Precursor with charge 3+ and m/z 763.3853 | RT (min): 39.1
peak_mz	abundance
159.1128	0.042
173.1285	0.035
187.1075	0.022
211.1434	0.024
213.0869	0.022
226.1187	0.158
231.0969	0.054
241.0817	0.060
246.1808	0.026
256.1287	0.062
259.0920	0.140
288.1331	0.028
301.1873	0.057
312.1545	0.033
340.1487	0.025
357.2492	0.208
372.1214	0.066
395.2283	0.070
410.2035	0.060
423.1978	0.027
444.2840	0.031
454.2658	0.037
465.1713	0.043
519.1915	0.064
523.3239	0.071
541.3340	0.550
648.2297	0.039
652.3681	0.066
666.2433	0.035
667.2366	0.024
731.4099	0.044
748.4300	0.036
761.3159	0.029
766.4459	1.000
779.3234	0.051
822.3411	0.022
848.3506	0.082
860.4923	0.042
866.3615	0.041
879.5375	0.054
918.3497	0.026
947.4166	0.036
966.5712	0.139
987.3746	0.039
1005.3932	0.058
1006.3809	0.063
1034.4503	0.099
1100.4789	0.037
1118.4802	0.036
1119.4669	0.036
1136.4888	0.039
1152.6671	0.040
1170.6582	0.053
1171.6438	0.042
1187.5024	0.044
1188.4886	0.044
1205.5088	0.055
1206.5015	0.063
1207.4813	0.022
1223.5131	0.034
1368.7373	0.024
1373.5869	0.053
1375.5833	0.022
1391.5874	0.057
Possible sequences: {"EEVPDHDNSLSVSIPQPSPLK": "99%"}
Calculated mass: 2287.1332 Da
Precursor mass error: +0.4 ppm
Backbone bonds with an ion: 10 of 20
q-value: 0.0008
From protein: Aggrecan core protein (Acan, Q61282)
Position in protein: 20-40
Precursor neutral mass: 2287.134 Da
Peptide ends: one end was not made by the enzyme
Matched peaks: 357.2492 [y3], 444.2840 [y4], 541.3340 [y5], 766.4459 [y7], 879.5375 [y8], 966.5712 [y9], 1152.6671 [y11], 259.0920 [b2], 822.3411 [b7], 1136.4888 [b10], 1223.5131 [b11], 523.3239 [y5-H2O], 652.3681 [y6-NH3], 748.4300 [y7-H2O], 241.0817 [b2-H2O], 340.1487 [b3-H2O], 918.3497 [b8-H2O], 1005.3932 [b9-H2O], 1006.3809 [b9-NH3], 1118.4802 [b10-H2O], 1119.4669 [b10-NH3], 1205.5088 [b11-H2O], 1206.5015 [b11-NH3], 1391.5874 [b13-H2O], 231.0969 [a2], 159.1128 [internal SV-CO], 187.1075 [internal SV], 211.1434 [internal IP], 213.0869 [internal PD], 226.1187 [internal PQ], 312.1545 [internal VPD], 395.2283 [internal PSPL], 410.2035 [internal PQPS], 465.1713 [internal PDHD]

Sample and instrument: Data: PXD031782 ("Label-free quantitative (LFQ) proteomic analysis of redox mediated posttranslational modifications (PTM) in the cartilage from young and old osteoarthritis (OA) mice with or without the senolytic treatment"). Sample from Mus musculus. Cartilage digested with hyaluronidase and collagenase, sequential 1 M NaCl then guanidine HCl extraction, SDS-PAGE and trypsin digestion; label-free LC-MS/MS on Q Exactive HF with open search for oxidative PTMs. Experimental condition: strain: C57BL/6; material: knee joint cartilage; health: osteoarthritis (anterior cruciate ligament transection). Digestion was done with trypsin. What were the spectra measured on? Q Exactive HF.